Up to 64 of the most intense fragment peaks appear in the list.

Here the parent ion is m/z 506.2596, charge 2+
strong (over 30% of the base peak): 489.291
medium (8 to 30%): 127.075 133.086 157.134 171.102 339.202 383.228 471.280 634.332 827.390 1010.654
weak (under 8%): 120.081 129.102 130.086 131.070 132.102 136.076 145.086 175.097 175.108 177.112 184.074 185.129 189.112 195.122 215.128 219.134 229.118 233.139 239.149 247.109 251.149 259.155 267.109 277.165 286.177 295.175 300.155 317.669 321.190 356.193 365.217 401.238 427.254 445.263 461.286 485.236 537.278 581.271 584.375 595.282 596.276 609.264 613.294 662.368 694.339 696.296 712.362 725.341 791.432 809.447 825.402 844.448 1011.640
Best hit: ALDVQEHSL
Chance of being right: 0.99
Competing matches: none close
Mods: none; Calculated mass: 1010.5033 Da; Mass error: +1.4 ppm; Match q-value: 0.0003; From protein: COP9 signalosome complex subunit 3 (COPS3, Q9UNS2); Residues: 48-56; Precursor neutral mass: 1010.505 Da; Order not shown by the fragments: A1-L2
Interpreted peaks: y7+ at 827.39, a2+ at 157.13, y6+ at 712.36, b3+ at 300.16, y3+ at 356.19, b2+ at 185.13, y2+ at 219.13, y5+ at 613.29, y1+ at 132.10, y4+ at 485.24, y5-H2O+ at 595.28

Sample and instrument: Species of origin: Homo sapiens. Sample details: material: primary tumor tissue (colon); clinical group: gastrointestinal stromal tumor; extract: HLA class I peptides (W6/32 immunoprecipitation). These are peptides measured without any protease digest. Which instrument? Orbitrap Ascend.